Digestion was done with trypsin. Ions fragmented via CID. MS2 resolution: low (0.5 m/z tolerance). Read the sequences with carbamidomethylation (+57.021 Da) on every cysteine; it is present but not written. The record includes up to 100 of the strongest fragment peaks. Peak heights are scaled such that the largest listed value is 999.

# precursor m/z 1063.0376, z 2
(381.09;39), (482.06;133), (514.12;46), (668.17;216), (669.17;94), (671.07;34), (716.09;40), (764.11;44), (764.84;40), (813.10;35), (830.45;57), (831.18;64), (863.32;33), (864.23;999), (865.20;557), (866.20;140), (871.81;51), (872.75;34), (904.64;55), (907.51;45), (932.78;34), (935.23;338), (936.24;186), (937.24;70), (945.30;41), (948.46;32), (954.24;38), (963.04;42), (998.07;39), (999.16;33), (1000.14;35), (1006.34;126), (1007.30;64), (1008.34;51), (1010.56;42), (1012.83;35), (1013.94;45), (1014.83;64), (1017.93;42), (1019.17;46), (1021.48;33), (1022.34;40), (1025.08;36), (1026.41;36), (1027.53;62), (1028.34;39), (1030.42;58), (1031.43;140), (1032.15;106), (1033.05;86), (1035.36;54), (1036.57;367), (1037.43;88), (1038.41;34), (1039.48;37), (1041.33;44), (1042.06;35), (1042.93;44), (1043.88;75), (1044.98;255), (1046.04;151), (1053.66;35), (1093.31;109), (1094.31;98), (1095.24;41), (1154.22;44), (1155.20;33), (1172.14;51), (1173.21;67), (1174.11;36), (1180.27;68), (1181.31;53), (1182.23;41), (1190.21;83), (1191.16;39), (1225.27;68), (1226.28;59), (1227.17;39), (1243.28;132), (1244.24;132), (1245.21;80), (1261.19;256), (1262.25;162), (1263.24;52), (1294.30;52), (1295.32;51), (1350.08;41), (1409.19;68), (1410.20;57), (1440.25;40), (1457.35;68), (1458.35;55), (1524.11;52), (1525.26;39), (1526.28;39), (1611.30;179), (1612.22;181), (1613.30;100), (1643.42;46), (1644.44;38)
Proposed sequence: LSSLISDDNSSAAPVSVTSFK
P(correct): 99%
Other candidates: none close
Calculated mass: 2124.0586 Da
Precursor mass error: +0.9 ppm
Matched intensity: 43%
Backbone bonds with an ion: 11 of 20
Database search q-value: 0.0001
Stretches of unproven order: L1-I5, S6-D7, P14-V15, S16-V17, S19-K21
Explained peaks: 381.09 = y3, 482.06 = y4, 514.12 = b5, 668.17 = y6, 669.17 = y6 13C, 716.09 = b7, 813.10 = b8-H2O, 831.18 = b8, 864.23 = y8, 865.20 = y8 13C, 935.23 = y9, 936.24 = y9 13C, 945.30 = b9, 1006.34 = y10, 1007.30 = y10 13C, 1032.15 = b10, 1033.05 = b10 13C, 1093.31 = y11, 1173.21 = b12-NH3, 1174.11 = b12-NH3 13C, 1190.21 = b12, 1191.16 = b12 13C, 1243.28 = b13-H2O, 1244.24 = b13-NH3, 1245.21 = b13-NH3 13C